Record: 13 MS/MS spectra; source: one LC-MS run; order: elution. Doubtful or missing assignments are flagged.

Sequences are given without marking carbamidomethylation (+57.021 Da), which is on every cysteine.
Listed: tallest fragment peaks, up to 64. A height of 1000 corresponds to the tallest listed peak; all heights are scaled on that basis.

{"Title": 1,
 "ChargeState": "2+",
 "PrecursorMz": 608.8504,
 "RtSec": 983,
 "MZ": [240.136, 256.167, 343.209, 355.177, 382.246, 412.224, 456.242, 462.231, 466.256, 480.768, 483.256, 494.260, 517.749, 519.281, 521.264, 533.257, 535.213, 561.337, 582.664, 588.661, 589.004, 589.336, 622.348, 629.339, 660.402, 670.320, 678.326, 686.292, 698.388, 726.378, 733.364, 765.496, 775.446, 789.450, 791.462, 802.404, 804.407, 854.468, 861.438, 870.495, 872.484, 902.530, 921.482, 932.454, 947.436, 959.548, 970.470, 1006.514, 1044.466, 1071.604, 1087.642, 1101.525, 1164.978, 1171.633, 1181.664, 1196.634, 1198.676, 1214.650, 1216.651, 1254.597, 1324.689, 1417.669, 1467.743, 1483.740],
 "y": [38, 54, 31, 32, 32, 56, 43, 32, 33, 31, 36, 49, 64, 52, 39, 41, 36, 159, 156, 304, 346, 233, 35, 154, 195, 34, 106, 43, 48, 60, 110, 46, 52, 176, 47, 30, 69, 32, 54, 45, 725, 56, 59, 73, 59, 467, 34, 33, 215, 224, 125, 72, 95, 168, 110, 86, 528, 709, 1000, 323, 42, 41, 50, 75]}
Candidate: EKGLEVTITAR (90%)
Molecular formula: C52H93N15O18
Interpreted peaks: 240.136 b2-H2O+, 561.337 y5+, 660.402 y6+, 789.450 y7+, 870.495 b8+, 902.530 y8+, 959.548 y9+, 1087.642 y10+

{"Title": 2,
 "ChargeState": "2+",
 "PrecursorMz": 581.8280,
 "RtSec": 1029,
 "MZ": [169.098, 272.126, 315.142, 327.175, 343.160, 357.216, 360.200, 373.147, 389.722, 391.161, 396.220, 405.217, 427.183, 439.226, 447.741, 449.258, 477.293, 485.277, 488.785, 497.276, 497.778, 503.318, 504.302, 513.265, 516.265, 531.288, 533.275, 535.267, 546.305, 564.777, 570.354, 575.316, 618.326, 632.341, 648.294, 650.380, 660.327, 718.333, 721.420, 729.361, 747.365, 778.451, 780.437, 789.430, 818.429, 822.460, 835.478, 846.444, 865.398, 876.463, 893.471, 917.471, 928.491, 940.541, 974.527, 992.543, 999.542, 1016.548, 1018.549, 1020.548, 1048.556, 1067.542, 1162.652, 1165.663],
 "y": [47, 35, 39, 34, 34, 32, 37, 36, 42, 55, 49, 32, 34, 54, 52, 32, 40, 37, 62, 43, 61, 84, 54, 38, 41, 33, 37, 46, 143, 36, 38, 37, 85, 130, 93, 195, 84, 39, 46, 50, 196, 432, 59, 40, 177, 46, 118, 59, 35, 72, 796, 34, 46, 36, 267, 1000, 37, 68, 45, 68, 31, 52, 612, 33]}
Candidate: AVVDGAFKEVK (99%)
Molecular formula: C53H87N13O16
Interpreted peaks: 272.126 internal VDG, 343.160 internal VDGA, 357.216 y3-H2O+, 389.722 y7++, 391.161 internal DGAF, 503.318 y4+, 513.265 b6+, 546.305 y10++, 632.341 a7+, 650.380 y5+, 660.327 b7+, 721.420 y6+, 778.451 y7+, 876.463 y8-NH3+, 893.471 y8+, 917.471 b9+, 974.527 y9-H2O+, 992.543 y9+, 1016.548 b10+

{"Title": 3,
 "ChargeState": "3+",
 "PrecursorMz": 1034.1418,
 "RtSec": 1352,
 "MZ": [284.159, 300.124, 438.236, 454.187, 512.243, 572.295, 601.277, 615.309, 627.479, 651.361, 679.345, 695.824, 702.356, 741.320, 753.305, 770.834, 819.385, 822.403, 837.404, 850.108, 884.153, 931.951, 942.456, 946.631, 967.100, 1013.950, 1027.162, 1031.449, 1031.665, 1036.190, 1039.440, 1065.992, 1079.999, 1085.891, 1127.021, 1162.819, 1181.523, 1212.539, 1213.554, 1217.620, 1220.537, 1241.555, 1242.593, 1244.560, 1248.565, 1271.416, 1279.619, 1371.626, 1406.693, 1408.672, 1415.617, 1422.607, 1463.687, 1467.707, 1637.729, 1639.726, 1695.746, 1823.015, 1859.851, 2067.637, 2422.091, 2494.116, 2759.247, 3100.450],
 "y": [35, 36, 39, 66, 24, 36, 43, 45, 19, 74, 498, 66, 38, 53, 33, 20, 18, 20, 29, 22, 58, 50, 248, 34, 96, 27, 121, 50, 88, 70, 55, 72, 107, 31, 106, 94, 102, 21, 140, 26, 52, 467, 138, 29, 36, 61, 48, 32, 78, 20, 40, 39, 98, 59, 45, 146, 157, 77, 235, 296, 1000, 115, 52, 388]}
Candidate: GLP(+15.99)GPP(+15.99)GAP(+15.99)GPQGFQGPP(+15.99)GEP(+15.99)GEP(+15.99)GASGPMGPR (30%); else GLP(+15.99)GPP(+15.99)GAP(+15.99)GPQGFQGPP(+15.99)GEP(+15.99)GEPGASGPM(+15.99)GPR (5%)
The peaks do not settle the modification site.
Interpreted peaks, taking the likeliest candidate: 284.159 b3+, 438.236 b5+, 679.345 b8+, 770.834 y16++, 942.456 y10+, 1013.950 y21++, 1241.555 y13+, 1371.626 y29-H2O++, 1406.693 b15+, 1463.687 b16+, 1637.729 y17+, 1859.851 b20+, 2422.091 y25+

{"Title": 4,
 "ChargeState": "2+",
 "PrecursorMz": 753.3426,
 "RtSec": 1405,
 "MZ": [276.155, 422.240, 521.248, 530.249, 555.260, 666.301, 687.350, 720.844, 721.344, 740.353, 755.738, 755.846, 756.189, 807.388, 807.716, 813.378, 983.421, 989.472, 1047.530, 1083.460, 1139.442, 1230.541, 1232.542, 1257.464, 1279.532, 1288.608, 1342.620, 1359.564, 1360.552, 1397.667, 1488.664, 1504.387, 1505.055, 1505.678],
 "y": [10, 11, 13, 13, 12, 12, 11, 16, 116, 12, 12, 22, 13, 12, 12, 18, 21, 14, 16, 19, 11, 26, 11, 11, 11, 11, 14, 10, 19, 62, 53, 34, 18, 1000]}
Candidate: M(+15.99)REWFSETFQ(+0.98)K (50%)
Interpreted peaks: 276.155 y2+, 721.344 prec-CH4SO++, 740.353 y6+, 1083.460 b8+, 1230.541 b9+, 1359.564 b10+, 1505.678 prec+

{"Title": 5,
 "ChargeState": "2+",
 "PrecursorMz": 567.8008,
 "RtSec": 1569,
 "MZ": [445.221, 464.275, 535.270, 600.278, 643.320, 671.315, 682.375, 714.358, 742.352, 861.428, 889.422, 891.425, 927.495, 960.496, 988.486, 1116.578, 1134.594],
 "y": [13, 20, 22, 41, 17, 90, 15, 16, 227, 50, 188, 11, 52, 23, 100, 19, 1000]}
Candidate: no reliable match

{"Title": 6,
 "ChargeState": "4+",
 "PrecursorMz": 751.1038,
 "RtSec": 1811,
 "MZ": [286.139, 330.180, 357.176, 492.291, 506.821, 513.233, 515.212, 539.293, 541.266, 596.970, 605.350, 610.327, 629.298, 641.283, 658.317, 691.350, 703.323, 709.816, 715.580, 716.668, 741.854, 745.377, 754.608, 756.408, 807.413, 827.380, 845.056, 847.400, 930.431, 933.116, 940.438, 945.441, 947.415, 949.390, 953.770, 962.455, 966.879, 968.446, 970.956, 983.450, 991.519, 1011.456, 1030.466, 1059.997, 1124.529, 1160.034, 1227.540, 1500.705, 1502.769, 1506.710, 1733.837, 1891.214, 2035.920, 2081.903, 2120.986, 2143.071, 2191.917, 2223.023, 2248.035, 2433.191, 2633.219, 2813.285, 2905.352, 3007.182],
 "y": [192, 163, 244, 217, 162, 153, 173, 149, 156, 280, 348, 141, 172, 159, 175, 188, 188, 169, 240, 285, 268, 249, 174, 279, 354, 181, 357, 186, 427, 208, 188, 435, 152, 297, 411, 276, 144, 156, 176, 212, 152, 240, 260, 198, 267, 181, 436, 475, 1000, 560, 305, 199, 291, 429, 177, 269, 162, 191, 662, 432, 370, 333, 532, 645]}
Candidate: none found

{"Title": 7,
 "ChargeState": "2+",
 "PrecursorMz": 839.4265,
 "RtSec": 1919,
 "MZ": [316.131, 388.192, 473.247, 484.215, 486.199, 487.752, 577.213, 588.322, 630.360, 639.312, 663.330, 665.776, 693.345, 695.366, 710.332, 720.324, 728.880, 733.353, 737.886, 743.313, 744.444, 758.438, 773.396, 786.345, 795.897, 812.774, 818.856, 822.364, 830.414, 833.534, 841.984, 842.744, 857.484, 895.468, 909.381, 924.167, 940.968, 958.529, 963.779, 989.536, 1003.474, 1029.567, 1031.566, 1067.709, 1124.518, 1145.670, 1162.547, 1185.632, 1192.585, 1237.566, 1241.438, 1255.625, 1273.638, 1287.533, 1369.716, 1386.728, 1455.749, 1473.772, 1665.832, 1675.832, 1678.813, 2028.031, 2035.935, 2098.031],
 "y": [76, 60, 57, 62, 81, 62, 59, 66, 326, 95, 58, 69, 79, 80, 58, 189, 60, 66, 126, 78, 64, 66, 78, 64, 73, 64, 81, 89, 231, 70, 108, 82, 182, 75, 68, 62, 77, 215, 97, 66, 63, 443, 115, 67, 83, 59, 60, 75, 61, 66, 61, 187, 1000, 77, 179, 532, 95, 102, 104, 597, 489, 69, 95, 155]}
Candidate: GFSLDEATNLN(+0.98)GGLLR (90%)
Molecular formula: C72H116N20O26
Interpreted peaks: 630.360 y6+, 720.324 b7+, 728.880 y14-NH3++, 830.414 prec-H2O++, 857.484 y8+, 958.529 y9+, 1029.567 y10+, 1255.625 y12-H2O+, 1273.638 y12+, 1369.716 y13-NH3+, 1386.728 y13+, 1455.749 y14-H2O+, 1473.772 y14+

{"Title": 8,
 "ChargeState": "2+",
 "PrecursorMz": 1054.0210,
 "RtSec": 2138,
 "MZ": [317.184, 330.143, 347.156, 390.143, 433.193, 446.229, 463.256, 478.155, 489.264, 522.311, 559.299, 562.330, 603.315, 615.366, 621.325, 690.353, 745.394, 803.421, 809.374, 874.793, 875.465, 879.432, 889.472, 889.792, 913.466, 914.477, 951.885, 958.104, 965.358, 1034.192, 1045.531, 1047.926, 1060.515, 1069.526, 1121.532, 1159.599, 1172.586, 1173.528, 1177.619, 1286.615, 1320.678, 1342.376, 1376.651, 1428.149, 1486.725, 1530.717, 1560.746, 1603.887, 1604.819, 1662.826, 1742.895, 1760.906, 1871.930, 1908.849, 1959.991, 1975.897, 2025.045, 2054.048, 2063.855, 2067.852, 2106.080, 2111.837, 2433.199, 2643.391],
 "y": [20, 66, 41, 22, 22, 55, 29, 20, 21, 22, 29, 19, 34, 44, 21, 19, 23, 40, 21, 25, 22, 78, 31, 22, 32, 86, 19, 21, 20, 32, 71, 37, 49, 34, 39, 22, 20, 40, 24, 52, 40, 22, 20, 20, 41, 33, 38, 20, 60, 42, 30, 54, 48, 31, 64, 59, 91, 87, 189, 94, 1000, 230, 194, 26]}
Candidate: SLYVSATVILHSGSDMVQAE (90%)
Molecular formula: C91H147N23O32S
Interpreted peaks: 347.156 y3+, 446.229 y4+, 463.256 b4+, 603.315 b6-H2O+, 621.325 b6+, 803.421 b8-H2O+, 1173.528 y11+, 1286.615 y12+, 1486.725 y14+, 1742.895 b17-H2O+, 1760.906 b17+, 1871.930 b18-NH3+, 1959.991 b19+

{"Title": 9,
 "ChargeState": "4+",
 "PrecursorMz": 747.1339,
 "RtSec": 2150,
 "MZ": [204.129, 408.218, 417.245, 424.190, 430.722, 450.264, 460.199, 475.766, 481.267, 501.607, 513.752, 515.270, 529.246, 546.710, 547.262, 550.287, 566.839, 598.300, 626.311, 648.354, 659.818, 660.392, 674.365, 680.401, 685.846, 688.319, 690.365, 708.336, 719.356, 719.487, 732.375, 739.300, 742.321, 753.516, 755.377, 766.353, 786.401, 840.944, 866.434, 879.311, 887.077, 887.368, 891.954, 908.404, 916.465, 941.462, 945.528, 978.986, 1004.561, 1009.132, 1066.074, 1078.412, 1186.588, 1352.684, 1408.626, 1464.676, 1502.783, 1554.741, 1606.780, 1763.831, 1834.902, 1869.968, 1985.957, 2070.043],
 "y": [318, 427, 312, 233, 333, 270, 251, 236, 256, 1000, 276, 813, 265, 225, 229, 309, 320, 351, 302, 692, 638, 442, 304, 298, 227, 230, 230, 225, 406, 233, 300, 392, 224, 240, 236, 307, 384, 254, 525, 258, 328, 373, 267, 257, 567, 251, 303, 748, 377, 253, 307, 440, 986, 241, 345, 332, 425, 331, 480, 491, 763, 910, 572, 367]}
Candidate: KHYLMWGLSSDFW(+15.99)GEKPNLSYIIGK (35%)
Interpreted peaks: 515.270 b8++, 566.839 y10++, 659.818 b11++, 680.401 y6+, 891.954 y15++, 916.465 b7+, 978.986 y17++, 1004.561 y9+, 1186.588 b10-NH3+, 1502.783 y13-H2O+, 1869.968 y16+, 2070.043 y18+

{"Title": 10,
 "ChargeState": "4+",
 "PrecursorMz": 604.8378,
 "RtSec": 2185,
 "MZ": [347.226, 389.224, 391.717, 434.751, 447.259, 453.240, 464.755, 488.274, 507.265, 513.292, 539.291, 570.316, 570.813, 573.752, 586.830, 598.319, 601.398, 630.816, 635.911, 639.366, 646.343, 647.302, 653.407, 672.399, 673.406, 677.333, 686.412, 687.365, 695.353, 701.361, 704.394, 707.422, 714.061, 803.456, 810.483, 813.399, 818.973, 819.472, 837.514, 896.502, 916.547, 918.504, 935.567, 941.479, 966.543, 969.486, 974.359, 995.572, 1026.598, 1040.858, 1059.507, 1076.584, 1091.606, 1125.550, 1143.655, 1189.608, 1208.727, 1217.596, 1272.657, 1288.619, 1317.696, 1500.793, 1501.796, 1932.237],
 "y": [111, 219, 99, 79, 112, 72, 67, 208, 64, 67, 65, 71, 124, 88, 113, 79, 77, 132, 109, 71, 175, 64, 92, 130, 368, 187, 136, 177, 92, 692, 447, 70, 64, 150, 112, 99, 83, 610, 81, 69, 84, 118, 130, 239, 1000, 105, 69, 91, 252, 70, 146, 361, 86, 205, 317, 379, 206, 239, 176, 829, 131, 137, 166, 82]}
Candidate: DDFKGLQHLYALVLVNN(+0.98)KISK (50%); else DDFKGLQHLYALVLVN(+0.98)NKISK (25%)
The peaks do not settle the modification site.
Interpreted peaks, taking the likeliest candidate: 347.226 y3+, 447.259 internal YALV, 687.365 y6-NH3+, 701.361 b12++, 704.394 y6+, 803.456 y7+, 916.547 y8+, 1217.596 b10+, 1288.619 b11+, 1500.793 b13+, 1501.796 b13+ isotope

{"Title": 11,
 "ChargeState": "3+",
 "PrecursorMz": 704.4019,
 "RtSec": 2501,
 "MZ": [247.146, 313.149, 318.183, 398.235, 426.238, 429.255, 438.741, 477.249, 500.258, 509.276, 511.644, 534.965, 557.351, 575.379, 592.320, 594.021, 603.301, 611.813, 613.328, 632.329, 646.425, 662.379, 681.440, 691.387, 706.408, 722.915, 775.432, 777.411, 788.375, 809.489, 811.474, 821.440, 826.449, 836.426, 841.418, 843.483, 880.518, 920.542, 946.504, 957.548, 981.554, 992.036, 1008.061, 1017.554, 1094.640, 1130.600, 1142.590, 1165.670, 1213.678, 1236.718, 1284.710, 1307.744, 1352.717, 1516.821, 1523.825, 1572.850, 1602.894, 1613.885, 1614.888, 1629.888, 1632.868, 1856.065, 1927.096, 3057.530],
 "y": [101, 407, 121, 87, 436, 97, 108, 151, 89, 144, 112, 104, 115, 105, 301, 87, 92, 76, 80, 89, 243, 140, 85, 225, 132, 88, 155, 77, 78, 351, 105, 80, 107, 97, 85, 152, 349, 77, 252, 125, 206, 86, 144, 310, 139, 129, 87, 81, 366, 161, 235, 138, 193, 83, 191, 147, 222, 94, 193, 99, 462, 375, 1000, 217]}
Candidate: (+26.02)-ASAGLLGAHAAAITAYALTLTK (90%)
Interpreted peaks: 313.149 b4+, 426.238 b5+, 509.276 b12++, 575.379 y5+, 646.425 y6+, 722.915 y14++, 809.489 y7+, 843.483 y17++, 880.518 y8+, 946.504 b11+, 981.554 y9+, 1017.554 b12+, 1094.640 y10+, 1165.670 y11+, 1213.678 b14-H2O+, 1236.718 y12+, 1284.710 b15-H2O+, 1307.744 y13+, 1572.850 y16+, 1856.065 y19+, 1927.096 y20+

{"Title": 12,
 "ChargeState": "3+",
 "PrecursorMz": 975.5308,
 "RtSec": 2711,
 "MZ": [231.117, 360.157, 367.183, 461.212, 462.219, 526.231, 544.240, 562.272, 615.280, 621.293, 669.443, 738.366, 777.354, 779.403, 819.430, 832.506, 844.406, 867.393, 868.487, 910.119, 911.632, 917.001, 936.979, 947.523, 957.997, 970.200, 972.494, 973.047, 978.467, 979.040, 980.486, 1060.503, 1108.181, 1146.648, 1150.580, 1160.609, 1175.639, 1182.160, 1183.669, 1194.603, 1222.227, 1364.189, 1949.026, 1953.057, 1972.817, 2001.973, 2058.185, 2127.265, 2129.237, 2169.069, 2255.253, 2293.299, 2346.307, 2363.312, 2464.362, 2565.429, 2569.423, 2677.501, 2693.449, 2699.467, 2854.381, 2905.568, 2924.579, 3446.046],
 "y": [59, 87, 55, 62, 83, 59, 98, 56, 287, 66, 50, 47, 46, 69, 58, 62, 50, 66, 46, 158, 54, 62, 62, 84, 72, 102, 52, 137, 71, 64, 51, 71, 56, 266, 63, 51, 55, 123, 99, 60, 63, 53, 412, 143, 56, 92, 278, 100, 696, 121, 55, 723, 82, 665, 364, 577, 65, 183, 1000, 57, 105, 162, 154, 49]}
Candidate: MVETTAYALLTSLNLKDIN(+0.98)YVNPVIK (85%)
Molecular formula: C133H218N30O41S
Interpreted peaks: 231.117 b2+, 360.157 b3+, 461.212 b4+, 544.240 b5-H2O+, 615.280 b6-H2O+, 832.506 y7+, 867.393 b8+, 947.523 y8+, 973.047 y17++, 980.486 b9+, 1146.648 y20++, 1175.639 y10+, 1182.160 y21++, 1194.603 b11+, 2058.185 y18+, 2129.237 y19+, 2346.307 y21-NH3+, 2363.312 y21+, 2464.362 y22+, 2565.429 y23+, 2924.579 prec+

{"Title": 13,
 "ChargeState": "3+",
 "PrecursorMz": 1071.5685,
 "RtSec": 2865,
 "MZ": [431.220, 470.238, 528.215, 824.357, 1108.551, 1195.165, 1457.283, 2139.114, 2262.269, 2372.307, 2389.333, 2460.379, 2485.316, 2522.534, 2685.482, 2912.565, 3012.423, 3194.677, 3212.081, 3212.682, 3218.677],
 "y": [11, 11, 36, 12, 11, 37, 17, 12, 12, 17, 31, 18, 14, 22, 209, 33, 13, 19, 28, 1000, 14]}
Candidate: PSDPMPQAPALWIETTAYALLHLLLHEGK (60%)
Interpreted peaks: 470.238 y4+, 528.215 b5+, 824.357 b8+, 1195.165 y21++, 1457.283 y26++, 2372.307 y21-NH3+, 2389.333 y21+, 2460.379 y22+, 2685.482 y24+, 3212.682 prec+

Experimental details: The sample material stems from Homo sapiens. Proteins were digested with trypsin. Spectra were acquired on maXis.